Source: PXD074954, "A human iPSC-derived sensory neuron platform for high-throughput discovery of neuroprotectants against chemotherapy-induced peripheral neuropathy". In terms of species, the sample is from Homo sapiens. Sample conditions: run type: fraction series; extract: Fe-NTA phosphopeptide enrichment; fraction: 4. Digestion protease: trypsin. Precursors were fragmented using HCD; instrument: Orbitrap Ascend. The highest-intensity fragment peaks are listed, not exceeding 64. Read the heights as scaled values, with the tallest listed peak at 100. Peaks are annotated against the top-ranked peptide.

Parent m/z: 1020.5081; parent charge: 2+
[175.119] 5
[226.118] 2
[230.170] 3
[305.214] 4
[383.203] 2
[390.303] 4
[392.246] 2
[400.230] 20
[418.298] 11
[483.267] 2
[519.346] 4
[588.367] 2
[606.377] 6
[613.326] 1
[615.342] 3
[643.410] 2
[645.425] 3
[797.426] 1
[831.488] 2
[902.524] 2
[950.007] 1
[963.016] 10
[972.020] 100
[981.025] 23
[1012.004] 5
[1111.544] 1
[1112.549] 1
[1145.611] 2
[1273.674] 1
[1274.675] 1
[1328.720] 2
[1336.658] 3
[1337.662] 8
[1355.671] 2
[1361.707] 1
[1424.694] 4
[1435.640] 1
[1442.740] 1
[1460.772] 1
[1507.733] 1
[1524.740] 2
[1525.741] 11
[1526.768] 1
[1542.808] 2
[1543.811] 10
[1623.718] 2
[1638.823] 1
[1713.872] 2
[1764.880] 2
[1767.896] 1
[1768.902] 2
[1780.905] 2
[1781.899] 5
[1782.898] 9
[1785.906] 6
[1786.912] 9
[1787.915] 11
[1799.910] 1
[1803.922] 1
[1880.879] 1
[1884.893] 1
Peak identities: 175.119 y1 +R; 400.230 y3 +PQ; 418.298 b1 +[TMTpro]-I; 519.346 b2 +T; 606.377 b3 +S; 831.488 b5 +PQ; 902.524 b6 +A; 1145.611 b8 +NE; 1273.674 b9 +Q; 383.203 y3-NH3; 483.267 y4-H3PO4; 797.426 y7-H3PO4; 1111.544 y10-H3PO4; 1336.658 y12-H3PO4; 1524.740 y14-H3PO4; 588.367 b3-H2O; 1442.740 b11-NH3; 1542.808 b12-H3PO4; 390.303 a1; 305.214 whole tag; 1112.549 y10-H3PO4 13C; 1274.675 b9 13C
Sequence: [TMTpro]-ITSPQANEQSVT[Phospho]PQR
Probability: 95%
Modifications: a TMTpro tag on the N-terminus and phosphorylation on T12
Formula: C76[13C]7H140N23[15N]2O32P
Calculated monoisotopic mass: 2039.0009 Da
Precursor mass error: +0.3 ppm
Bonds covered: 9 of 14
Protein: Serine/arginine repetitive matrix protein 2 (SRRM2, Q9UQ35)
Protein positions: 855-869
Precursor neutral mass: 2039.002 Da